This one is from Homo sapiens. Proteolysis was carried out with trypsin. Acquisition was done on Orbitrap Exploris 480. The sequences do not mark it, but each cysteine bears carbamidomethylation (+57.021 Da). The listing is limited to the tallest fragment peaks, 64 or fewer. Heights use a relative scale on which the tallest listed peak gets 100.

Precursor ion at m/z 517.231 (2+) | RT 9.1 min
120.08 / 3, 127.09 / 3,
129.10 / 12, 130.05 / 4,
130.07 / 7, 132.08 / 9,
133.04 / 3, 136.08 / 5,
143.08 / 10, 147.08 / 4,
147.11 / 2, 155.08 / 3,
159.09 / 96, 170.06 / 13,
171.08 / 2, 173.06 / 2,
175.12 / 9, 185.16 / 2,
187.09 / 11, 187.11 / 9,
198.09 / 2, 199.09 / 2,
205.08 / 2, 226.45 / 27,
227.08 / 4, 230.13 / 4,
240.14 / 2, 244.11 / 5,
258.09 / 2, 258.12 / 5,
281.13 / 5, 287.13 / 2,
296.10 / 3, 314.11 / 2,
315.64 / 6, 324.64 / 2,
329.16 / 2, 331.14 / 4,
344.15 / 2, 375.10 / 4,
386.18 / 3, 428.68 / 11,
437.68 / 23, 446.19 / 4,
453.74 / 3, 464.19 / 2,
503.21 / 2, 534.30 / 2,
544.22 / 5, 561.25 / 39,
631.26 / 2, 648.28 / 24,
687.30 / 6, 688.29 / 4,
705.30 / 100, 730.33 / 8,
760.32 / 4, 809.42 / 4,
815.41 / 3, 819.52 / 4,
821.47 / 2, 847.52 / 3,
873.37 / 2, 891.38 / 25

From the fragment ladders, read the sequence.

Charge 2+ and m/z 517.231 put the neutral mass of the precursor at 1032.447 Da.

y fragments, read from the C-terminus, starting with one water and one proton (19.018):
y1 175.12: +156.10 = R
y3 464.19: +289.07 = a gap that could be C(+57.02) + E
y4 561.25: +97.06 = P
y5 648.28: +87.03 = S
y6 705.30: +57.02 = G
y7 891.38: +186.08 = W
Remaining mass between the last y ion and MH+: 142.07 = tentatively A + A

We read the b series from the N-terminus, starting from a proton (1.007):
b2 143.08: +142.07 = tentatively A + A
b3 329.16: +186.08 = W
b4 386.18: +57.02 = G

So far the sequence reads (142.07 Da)WGSP(289.07 Da)R, with masses in place of the unread parts.

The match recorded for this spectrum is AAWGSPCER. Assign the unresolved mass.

The gap of 142.07 is AA, calculated 142.074.
The gap of 289.07 is C[Carbamidomethyl]E, calculated 289.073.
Peptide mass: 1032.445 Da (calculated).

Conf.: secure, 99%
Annotation: {"175.12": "y(1)", "464.19": "y(3)", "561.25": "y(4)", "281.13": "y(4)++", "648.28": "y(5)", "324.64": "y(5)++", "705.30": "y(6)", "891.38": "y(7)", "446.19": "y(7)++", "143.08": "b(2)", "329.16": "b(3)", "386.18": "b(4)", "287.13": "y(2)-NH3", "544.22": "y(4)-NH3", "315.64": "y(5)-H2O++", "344.15": "y(6)-H2O++", "873.37": "y(7)-H2O", "437.68": "y(7)-NH3++", "230.13": "int(AW-CO)", "244.11": "int(WG)", "258.09": "int(PC)", "258.12": "int(AW)", "331.14": "int(WGS)", "133.04": "immonium C(cam)", "159.09": "immonium W"}